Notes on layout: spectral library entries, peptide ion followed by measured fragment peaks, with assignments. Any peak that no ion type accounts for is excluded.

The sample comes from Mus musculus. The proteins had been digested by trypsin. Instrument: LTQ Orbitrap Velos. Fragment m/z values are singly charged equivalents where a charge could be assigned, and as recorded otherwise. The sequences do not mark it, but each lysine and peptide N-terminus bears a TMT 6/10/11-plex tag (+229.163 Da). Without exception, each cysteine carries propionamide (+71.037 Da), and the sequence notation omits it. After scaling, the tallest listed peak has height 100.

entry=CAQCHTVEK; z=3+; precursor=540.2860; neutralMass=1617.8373
|mz|height|Annotation|
|:-:|:-:|:-:|
|1618.858|100.0|p+|
|705.441|55.9|y4+|
|604.390|47.0|y3+|
|110.072|37.5|imm H|
|505.323|35.6|y2+|
|777.365|31.6|b4+|
|603.318|22.9|b3+|
|886.430|21.2|a5+|
|1015.471|20.5|b6+|
|914.424|17.4|b5+|
|376.279|12.3|y1+|
|842.501|12.0|y5+|
|997.461|8.7|b6-H2O+|
|749.372|7.6|a4+|
|987.478|6.7|a6+|
|230.172|6.6|whole tag|
|475.259|5.1|b2+|
|687.429|3.8|y4-H2O+|
|1096.531|3.4|b7-H2O+|
|824.490|3.1|y5-H2O+|
|1114.543|3.1|b7+|
|1243.584|2.9|b8+|
|404.219|2.8|b1+|
|284.120|2.4|internal CH-CO|
|575.321|1.8|a3+|
|239.117|1.5|internal HT|
|487.312|1.4|y2-H2O+|
|312.114|1.4|internal CH|
|1086.551|1.2|a7+|
|608.327|1.1|y8++|
END
Estimated probability: 99%

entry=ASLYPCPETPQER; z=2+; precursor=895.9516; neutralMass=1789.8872
|mz|height|Annotation|
|:-:|:-:|:-:|
|1127.518|100.0|y9+|
|501.325|78.8|b3+|
|664.389|76.9|b4+|
|230.171|75.2|whole tag|
|388.241|73.2|b2+|
|1790.891|45.2|p+|
|473.330|40.6|a3+|
|301.208|37.0|b1+|
|175.120|31.0|y1+|
|636.394|30.6|a4+|
|856.416|28.7|y7+|
|630.324|28.3|y5+|
|1290.577|27.5|y10+|
|529.274|24.8|y4+|
|272.107|24.2|internal PC|
|273.213|24.1|a1+|
|1490.696|24.1|y12+|
|512.248|24.0|y4-NH3+|
|244.112|17.9|internal PC-CO|
|935.495|16.2|b6+|
|360.245|15.6|a2+|
|1030.458|11.7|y8+|
|226.119|11.3|internal PQ|
|328.153|7.7|internal PET|
|355.162|7.4|internal PQE|
|136.076|7.0|imm Y|
|1110.498|6.1|y9-NH3+|
|839.392|6.0|y7-NH3+|
|227.104|6.0|internal PE|
|907.496|5.9|a6+|
|599.253|5.6|internal PCPET|
|1403.665|5.4|y11+|
|158.093|5.3|y1-NH3+|
|483.312|4.5|b3-H2O+|
|435.172|4.3|internal YPC|
|310.142|3.8|internal PET-H2O|
|1161.587|3.7|b8+|
|370.230|3.4|b2-H2O+|
|415.191|3.1|y3-NH3+|
END
Estimated probability: 99%

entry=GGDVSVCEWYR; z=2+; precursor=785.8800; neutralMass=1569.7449
|mz|height|Annotation|
|:-:|:-:|:-:|
|1570.752|100.0|p+|
|159.092|75.7|imm W|
|459.240|63.3|b3+|
|175.119|62.0|y1+|
|1112.518|61.2|y8+|
|645.342|59.9|b5+|
|230.170|50.2|whole tag|
|744.412|49.2|b6+|
|1047.498|48.7|b8+|
|524.262|35.1|y3+|
|136.076|33.8|imm Y|
|321.155|31.9|y2-NH3+|
|558.310|29.0|b4+|
|918.456|16.2|b7+|
|716.414|15.3|a6+|
|1019.502|15.2|a8+|
|304.096|14.9|internal CE|
|158.093|14.5|y1-NH3+|
|627.327|13.4|b5-H2O+|
|1396.620|11.8|b10+|
|827.362|11.8|y5+|
|338.182|11.0|y2+|
|507.236|9.2|y7++|
|287.191|8.3|b1+|
|1013.450|7.9|y7+|
|102.055|7.7|imm E|
|112.087|7.0|imm R-NH3|
|653.298|6.7|y4+|
|926.407|5.4|y6+|
|276.099|4.5|internal CE-CO|
END
Estimated probability: 99%

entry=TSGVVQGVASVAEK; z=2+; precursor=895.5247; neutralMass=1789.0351
|mz|height|Annotation|
|:-:|:-:|:-:|
|1790.060|100.0|p+|
|230.172|31.6|whole tag|
|574.346|29.1|b4+|
|673.415|27.3|b5+|
|833.499|22.9|y6+|
|376.278|22.3|y1+|
|989.592|14.7|y8+|
|546.350|14.4|a4+|
|858.495|14.3|b7+|
|576.361|13.0|y3+|
|801.470|12.5|b6+|
|331.220|11.2|b1+|
|957.554|11.0|b8+|
|762.466|9.6|y5+|
|887.021|8.2|p-NH3++|
|1216.726|8.0|y10+|
|505.323|7.8|y2+|
|1117.640|7.5|y9+|
|886.536|5.7|p-H2O++|
|475.276|5.4|b3+|
|1028.607|5.2|b9+|
|1372.820|4.7|y12+|
|1414.776|4.4|b13+|
|1115.648|4.4|b10+|
END
Estimated probability: 99%

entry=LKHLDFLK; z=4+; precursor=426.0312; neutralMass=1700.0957
|mz|height|Annotation|
|:-:|:-:|:-:|
|1065.684|100.0|b5+|
|376.277|79.9|y1+|
|837.573|44.6|b3+|
|489.360|37.3|y2+|
|636.431|30.1|y3+|
|1212.753|27.6|b6+|
|120.081|26.4|imm F|
|851.056|24.1|p++|
|751.461|14.9|y4+|
|1184.754|11.3|a6+|
|350.761|10.5|b2++|
|475.837|9.6|b4++|
|279.861|9.5|b3+++|
|110.072|7.8|imm H|
|317.559|6.0|b4+++|
|230.169|5.9|whole tag|
|421.524|4.3|p-H2O++++|
END
Estimated probability: 99%

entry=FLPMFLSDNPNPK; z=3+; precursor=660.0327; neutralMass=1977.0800
|mz|height|Annotation|
|:-:|:-:|:-:|
|473.332|100.0|y2+|
|865.492|54.8|b5+|
|684.427|46.2|y4+|
|718.420|36.3|b4+|
|120.081|28.6|imm F|
|490.325|27.1|b2+|
|212.104|21.3|internal NP|
|1294.671|21.1|b9+|
|978.561|18.0|b6+|
|376.277|13.6|y1+|
|587.377|12.6|b3+|
|237.168|9.1|y2++|
|230.171|7.9|whole tag|
|184.109|6.9|internal NP-CO|
|294.192|5.8|y3++|
|317.112|4.8|internal SDN|
END
Estimated probability: 99%